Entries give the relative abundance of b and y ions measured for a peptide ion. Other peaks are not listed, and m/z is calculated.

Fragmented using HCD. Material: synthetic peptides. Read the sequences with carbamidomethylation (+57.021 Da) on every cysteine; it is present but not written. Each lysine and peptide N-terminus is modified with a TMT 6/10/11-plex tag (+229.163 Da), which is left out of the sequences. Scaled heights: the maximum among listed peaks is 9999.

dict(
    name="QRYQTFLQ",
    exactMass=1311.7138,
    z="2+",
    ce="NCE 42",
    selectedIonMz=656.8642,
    productMz=[147.076, 260.160, 358.229, 403.230, 453.753, 514.330, 527.288, 583.830, 677.393, 906.500, 1053.568],
    abundance=[9999, 3100, 1300, 1200, 5698, 1100, 4699, 1000, 1600, 2099, 1899],
    ann=["y1", "y2", "b1", "b4(2+)", "b5(2+)", "b2", "b6(2+)", "b7(2+)", "b3", "b5", "b6"]
)

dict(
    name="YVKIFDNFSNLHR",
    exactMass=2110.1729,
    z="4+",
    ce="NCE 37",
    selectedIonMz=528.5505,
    productMz=[156.593, 175.119, 213.135, 270.156, 312.178, 313.672, 387.206, 393.234, 425.284, 481.826, 492.302, 539.305, 555.360, 612.873, 626.337, 669.895, 743.429, 773.405, 786.945, 843.966, 887.448, 1002.475],
    abundance=[300, 2300, 200, 200, 1800, 300, 200, 600, 6098, 5600, 300, 3501, 2099, 9999, 5297, 9799, 700, 800, 500, 400, 200, 200],
    ann=["y2(2+)", "y1", "y3(2+)", "y4(2+)", "y2", "y5(2+)", "y6(2+)", "b1", "b3(2+)", "b4(2+)", "b2", "y4", "b5(2+)", "b6(2+)", "y5", "b7(2+)", "b8(2+)", "y6", "b9(2+)", "b10(2+)", "y7", "y8"]
)

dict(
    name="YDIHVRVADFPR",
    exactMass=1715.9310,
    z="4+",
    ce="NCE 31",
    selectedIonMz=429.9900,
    productMz=[175.119, 272.172, 338.529, 366.205, 379.705, 393.234, 403.900, 419.240, 430.741, 433.573, 442.242, 480.275, 508.260, 534.267, 548.804, 592.343, 605.304, 621.345, 649.856, 662.860, 704.373, 723.391],
    abundance=[900, 1200, 300, 5698, 400, 900, 2400, 2900, 900, 900, 200, 6000, 9999, 500, 4499, 100, 300, 1700, 1200, 300, 400, 100],
    ann=["y1", "y2", "b6(3+)", "y9(3+)", "b4(2+)", "b1", "y10(3+)", "y3", "y7(2+)", "b9(3+)", "y11(3+)", "y8(2+)", "b2", "y4", "y9(2+)", "b8(2+)", "y5", "b3", "b9(2+)", "y11(2+)", "y6", "b10(2+)"]
)